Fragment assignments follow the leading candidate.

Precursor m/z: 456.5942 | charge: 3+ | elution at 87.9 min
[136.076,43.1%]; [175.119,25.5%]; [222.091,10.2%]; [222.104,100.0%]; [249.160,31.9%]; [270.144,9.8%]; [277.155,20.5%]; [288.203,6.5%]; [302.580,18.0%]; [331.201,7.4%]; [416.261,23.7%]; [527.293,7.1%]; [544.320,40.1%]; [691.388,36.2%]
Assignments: [(175.119, "y1"), (288.203, "y2"), (416.261, "y3"), (544.320, "y4"), (691.388, "y5"), (277.155, "b2"), (527.293, "y4-NH3"), (249.160, "a2"), (136.076, "immonium Y")]
Assignment: YLSTVLFQQIR, 0.99
Mods: none; Calculated monoisotopic mass: 1366.7609 Da; Precursor mass error: -0.1 ppm; Share of listed intensity explained: 62%; Protein: Cysteine synthase (KK1_032004, A0A151RV53); Position in protein: 359-369; Precursor neutral mass: 1366.761 Da; Order not fixed by the main ion series: Y1-L2, S3-L6

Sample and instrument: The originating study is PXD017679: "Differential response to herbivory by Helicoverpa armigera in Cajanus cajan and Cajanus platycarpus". Species of origin: Cajanus cajan. Leaf protein extraction, FASP digestion with trypsin, C18 stage-tip cleanup, LC-MS/MS on Q Exactive HF. The sample: material: leaf. Proteolytic enzyme: trypsin. Instrument | Q Exactive HF.